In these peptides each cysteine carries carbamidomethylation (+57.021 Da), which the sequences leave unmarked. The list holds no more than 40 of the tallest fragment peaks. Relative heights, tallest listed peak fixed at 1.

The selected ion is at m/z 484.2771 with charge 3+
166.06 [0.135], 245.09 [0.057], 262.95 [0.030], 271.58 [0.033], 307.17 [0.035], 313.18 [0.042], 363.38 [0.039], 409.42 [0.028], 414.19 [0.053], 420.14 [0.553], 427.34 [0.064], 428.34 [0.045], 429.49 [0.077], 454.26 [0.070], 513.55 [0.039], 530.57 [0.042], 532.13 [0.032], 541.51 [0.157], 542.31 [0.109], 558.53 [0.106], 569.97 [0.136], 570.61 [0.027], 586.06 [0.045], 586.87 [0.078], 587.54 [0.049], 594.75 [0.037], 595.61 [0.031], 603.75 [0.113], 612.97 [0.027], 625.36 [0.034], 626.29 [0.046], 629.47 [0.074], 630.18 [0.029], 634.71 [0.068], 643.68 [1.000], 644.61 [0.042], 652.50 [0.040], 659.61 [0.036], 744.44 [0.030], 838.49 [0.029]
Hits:
#1 ARAKDAGGKILGFF	99%
Modified residues: none; Monoisotopic mass: 1449.8092 Da; Error: +0.2 ppm; Protein match: Small ribosomal subunit protein uS8A (rps2201, P0CT58); Protein positions: 116-129; Protein's organism: Schizosaccharomyces pombe; Stretches of unproven order: A1-K4, D5-A6, G7-L11
Fragment matches:
- 166.06: y1
- 313.18: y2
- 420.14: y8^2+
- 427.34: b4
- 541.51: b11^2+
- 569.97: b12^2+
- 603.75: y12-H2O^2+ or y12-NH3^2+
- 643.68: b13^2+

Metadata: organism=Schizosaccharomyces pombe OY26. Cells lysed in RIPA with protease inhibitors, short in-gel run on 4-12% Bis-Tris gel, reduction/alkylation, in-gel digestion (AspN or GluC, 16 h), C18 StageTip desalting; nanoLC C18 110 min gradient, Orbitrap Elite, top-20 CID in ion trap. Sample conditions: strain: oy26; material: whole cell lysate; extract: in-gel digest with GluC. Enzyme used for proteolysis: Glu-C. The instrument in this experiment was LTQ Orbitrap Elite; ions were fragmented by CID. MS2 resolution: low (0.5 m/z tolerance).